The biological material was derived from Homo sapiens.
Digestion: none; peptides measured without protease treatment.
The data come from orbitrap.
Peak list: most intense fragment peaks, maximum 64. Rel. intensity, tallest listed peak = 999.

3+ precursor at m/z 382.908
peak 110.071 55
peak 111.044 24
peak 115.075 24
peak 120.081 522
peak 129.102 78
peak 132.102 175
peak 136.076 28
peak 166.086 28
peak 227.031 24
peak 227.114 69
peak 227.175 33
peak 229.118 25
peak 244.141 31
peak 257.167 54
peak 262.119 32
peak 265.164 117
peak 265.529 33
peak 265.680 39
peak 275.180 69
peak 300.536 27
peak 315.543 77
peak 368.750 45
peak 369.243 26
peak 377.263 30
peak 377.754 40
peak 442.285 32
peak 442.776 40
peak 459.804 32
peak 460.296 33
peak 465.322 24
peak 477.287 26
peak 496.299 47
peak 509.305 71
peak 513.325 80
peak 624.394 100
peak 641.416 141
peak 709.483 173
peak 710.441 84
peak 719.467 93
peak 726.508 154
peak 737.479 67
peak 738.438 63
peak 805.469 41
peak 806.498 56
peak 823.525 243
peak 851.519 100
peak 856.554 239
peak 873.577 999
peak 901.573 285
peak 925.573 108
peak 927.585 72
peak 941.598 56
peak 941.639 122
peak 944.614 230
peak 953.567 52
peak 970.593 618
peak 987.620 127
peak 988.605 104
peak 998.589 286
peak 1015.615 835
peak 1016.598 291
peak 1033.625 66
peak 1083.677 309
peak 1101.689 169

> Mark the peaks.
132.102 = y1, 244.141 = b2, 513.325 = b4, 257.167 = b4 2+, 641.416 = b5, 377.754 = b6 2+, 901.573 = b7, 1015.615 = b8, 229.118 = y2-NH3, 227.114 = b2-NH3, 496.299 = b4-NH3, 624.394 = b5-NH3, 737.479 = b6-NH3, 368.750 = b6-H2O 2+, 369.243 = b6-NH3 2+, 442.285 = b7-H2O 2+, 442.776 = b7-NH3 2+, 998.589 = b8-NH3, 873.577 = a7, 987.620 = a8, 120.081 = F immonium

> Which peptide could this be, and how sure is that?
SRIRKLFNL - near certain, 99%

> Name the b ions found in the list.
b2, b4, b5, b6, b7 and b8.

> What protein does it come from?
Small ribosomal subunit protein eS6 (RPS6, P62753), residues 139 to 147.

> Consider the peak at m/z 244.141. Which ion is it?
The ion b2 accounts for m/z 244.141: the first 2 residues (SR), charge 1+.